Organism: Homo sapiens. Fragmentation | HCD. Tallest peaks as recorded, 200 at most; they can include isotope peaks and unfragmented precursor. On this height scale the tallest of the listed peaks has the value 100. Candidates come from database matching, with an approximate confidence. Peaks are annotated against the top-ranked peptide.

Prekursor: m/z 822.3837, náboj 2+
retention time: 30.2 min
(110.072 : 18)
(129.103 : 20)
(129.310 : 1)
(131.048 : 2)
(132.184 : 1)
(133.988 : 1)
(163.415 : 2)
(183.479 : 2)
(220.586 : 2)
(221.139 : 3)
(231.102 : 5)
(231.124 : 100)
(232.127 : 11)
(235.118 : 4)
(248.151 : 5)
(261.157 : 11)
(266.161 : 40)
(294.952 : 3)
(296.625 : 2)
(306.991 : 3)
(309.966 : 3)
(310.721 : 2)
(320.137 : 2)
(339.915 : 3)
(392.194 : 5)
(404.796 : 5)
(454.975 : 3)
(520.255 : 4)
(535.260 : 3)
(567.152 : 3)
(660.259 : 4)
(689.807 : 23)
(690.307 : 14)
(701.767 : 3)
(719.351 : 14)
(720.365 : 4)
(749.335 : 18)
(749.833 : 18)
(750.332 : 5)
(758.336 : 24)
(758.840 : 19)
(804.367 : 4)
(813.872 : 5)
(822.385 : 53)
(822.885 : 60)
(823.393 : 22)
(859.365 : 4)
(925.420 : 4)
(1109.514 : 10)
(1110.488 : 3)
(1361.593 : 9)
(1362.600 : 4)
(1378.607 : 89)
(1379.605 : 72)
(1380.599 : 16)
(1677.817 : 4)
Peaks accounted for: 1378.61 [y14]; 1379.61 [y14 13C]; 822.89 [p^2+ 13C]; 822.39 [p^2+]; 266.16 [b2]; 758.34 [y15^2+]; 689.81 [y14^2+]; 823.39 [p^2+ 13C2]; 129.10 [y1-18]; 758.84 [y15^2+ 13C]; 110.07 [imm H]; 749.83 [b15^2+ 13C]; 749.34 [b15^2+]; 1380.60 [y14 13C2]; 690.31 [y14^2+ 13C]; 719.35 [y7]; 261.16 [y2]; 1109.51 [y11]; 1361.59 [y14-17]; 813.87 [p-17^2+]; 392.19 [y3]; 750.33 [b15^2+ 13C2]; 248.15 [b2-18]; 520.26 [y5]; 1362.60 [y14-17 13C]; 235.12 [internal-HP]; 925.42 [b9]; 535.26 [b5]
Peptide: KHPGDFGADAQGAMNK
Match probability: 99%
Modifications: none | Molecular formula: C69H106N22O23S | Calculated mass: 1642.7522 Da | Precursor error: +0.4 ppm | Species: Homo sapiens